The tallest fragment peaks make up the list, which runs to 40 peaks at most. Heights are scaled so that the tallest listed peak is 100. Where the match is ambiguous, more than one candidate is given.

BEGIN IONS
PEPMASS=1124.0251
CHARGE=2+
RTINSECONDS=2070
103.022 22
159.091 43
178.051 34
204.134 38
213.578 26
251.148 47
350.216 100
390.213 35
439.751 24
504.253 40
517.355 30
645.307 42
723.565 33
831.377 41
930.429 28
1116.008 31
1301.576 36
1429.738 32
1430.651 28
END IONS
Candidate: (+57.02)-C(+57.02)RATVGEVGNAEQSNINWGK [0.35]; something unlisted [0.65]
Neutral mass: 2246.036 Da
Assigned peaks:
y(2): 204.134
y(3): 390.213
y(4): 504.253
b(5): 645.307
b(7): 831.377
b(8): 930.429
b(12): 1301.576
imm(W): 159.091

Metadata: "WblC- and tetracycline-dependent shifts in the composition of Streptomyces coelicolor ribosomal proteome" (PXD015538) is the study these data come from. The analysed material came from Streptomyces coelicolor A3(2). Sample conditions: strain: A3(2); material: 70S ribosome fraction; genotype: wild type; treatment: untreated. Protein cleavage by trypsin. Peptides were fragmented with HCD and the spectra were recorded on Q Exactive.